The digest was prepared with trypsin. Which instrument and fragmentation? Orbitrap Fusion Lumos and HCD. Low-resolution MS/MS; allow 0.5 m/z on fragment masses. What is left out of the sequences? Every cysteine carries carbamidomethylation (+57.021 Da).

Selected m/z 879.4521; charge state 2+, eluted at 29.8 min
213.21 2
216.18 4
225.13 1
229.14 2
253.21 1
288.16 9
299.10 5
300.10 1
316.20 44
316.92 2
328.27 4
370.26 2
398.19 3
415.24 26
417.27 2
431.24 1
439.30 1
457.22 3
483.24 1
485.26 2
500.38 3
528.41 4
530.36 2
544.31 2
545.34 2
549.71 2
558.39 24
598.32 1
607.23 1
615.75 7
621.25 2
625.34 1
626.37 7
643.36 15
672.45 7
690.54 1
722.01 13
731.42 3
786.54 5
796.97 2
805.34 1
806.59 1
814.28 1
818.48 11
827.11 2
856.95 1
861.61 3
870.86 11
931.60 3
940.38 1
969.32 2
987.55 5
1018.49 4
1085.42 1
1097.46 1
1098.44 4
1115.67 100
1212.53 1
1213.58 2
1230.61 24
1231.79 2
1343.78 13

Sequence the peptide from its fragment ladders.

At charge 2+, a precursor m/z of 879.4521 gives a neutral mass of 1756.890 Da.

From the C-terminus, the y series, with water plus one proton (19.018) as its origin:
y? 417.27: +398.25 = an unresolved gap
y? 545.34: +128.07 = K/Q
y? 731.42: +186.08 = W
y? 818.48: +87.06 = S
y? 931.60: +113.12 = L/I
y? 1018.49: +86.89 = S
y? 1115.67: +97.18 = P
y? 1230.61: +114.94 = D
y? 1343.78: +113.17 = L/I
Delta mass, final y ion to intact peptide (MH+): 414.12 = an unresolved gap

From a start of one proton (1.007), the b ions read from the N-terminal end:
b2 316.20: +315.19 = a gap (could be E + W, in either order)
b3 415.24: +99.04 = V
b5 643.36: +228.12 = a gap (could be D + L/I, or E + V, or M + P, or N + N, in either order)

Sequence with mass gaps: <315.19>VLDPSLSW(K/Q)<398.25>. I and L are not distinguished.

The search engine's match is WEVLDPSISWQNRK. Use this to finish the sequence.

- WE: calculated 315.122, observed 315.19
- NRK: calculated 398.239, observed 398.25
Total: 1756.890 Da calculated, 1756.890 Da from the precursor.

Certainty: 99%
What each peak is: {"1115.67": "y9", "316.20": "b2", "415.24": "b3", "1230.61": "y10", "558.39": "y9++", "643.36": "b5", "1343.78": "y11", "722.01": "y12++", "818.48": "y6", "288.16": "a2", "626.37": "b5-NH3", "615.75": "y10++", "672.45": "y11++", "786.54": "y13++", "1018.49": "y8", "398.19": "b3-NH3", "731.42": "y5", "500.38": "a4", "931.60": "y7", "545.34": "y4", "417.27": "y3", "1231.79": "y10 isotope"}